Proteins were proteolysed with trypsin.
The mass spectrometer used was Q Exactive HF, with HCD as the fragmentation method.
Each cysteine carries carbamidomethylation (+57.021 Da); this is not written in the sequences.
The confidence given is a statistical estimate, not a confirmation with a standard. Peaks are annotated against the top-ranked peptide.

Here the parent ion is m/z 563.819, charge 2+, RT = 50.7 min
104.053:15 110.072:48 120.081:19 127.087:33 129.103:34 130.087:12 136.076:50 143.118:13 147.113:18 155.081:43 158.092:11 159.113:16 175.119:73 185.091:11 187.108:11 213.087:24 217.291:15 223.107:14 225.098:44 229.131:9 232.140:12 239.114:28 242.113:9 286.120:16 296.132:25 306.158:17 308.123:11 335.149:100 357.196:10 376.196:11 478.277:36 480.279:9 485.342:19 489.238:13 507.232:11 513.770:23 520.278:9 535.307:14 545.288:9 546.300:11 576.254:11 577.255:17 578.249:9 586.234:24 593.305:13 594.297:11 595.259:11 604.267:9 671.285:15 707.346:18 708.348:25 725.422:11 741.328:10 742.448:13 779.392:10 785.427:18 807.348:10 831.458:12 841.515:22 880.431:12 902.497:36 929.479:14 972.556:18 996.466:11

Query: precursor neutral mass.
With 1.00728 as the proton mass, (m/z − 1.00728) × 2 = 1125.623 Da.

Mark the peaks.
104.053  imm. M
127.087  a_2
129.103  y_1-18
130.087  y_1-17
147.113  y_1
155.081  b_2
286.120  b_3
485.342  y_4
535.307  y_9^2+
725.422  y_6-17
742.448  y_6
841.515  y_7
972.556  y_8

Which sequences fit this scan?
GPMVQEPLKK 99%

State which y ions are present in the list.
y1, y4, y6, y7, y8 and y9.

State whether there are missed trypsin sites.
The peptide has 1, after K9.